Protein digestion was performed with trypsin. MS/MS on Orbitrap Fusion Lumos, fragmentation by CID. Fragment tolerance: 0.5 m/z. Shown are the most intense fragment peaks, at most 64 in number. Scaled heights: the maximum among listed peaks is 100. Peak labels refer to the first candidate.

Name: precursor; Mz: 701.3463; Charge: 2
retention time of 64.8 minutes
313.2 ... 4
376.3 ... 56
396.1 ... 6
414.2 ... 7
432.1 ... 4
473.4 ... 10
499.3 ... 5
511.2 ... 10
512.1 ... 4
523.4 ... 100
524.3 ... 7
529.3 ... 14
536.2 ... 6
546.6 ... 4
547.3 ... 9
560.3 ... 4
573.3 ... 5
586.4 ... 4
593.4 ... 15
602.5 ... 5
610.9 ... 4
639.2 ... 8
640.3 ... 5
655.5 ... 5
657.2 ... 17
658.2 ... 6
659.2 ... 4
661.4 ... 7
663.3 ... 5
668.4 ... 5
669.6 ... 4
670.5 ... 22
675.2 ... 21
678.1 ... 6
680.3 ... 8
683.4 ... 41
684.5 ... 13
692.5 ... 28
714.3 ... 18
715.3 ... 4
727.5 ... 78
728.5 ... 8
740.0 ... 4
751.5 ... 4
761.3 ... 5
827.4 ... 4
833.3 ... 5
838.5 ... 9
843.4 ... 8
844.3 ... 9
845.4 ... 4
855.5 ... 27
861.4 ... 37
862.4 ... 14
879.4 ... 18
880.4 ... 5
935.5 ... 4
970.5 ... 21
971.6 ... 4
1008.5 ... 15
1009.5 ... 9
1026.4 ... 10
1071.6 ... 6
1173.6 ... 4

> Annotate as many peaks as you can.
ion	m/z
y1 +K[+229.1629]	376.3
y2 +F	523.4
y3 +F	670.5
y4 +G	727.5
y5 +Q	855.5
y6 +D	970.5
y7 +T	1071.6
y8²⁺ +N	593.4
b4	432.1
b5 +D	547.3
b6 +Q	675.2
b8 +GF	879.4
b9 +F	1026.4
y5-NH3	838.5
b3-H2O	313.2
b4-H2O	414.2
b5-H2O	529.3
b6-H2O	657.2
b7-H2O	714.3
b8-H2O	861.4
b9-H2O	1008.5
p-H2O²⁺	692.5
y2 isotope	524.3
y4 isotope	728.5
b8 isotope	880.4
y6 isotope	971.6
b9-H2O isotope	1009.5

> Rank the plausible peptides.
  ESNTDQGFFK[+229.1629], probability 0.99

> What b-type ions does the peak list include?
b4, b5, b6, b8 and b9.

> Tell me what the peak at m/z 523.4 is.
m/z 523.4 = y2; the last 2 residues (FK), charge 1+.

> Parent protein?
Chromobox protein homolog 8 (CBX8, Q9HC52), residues 377 to 386.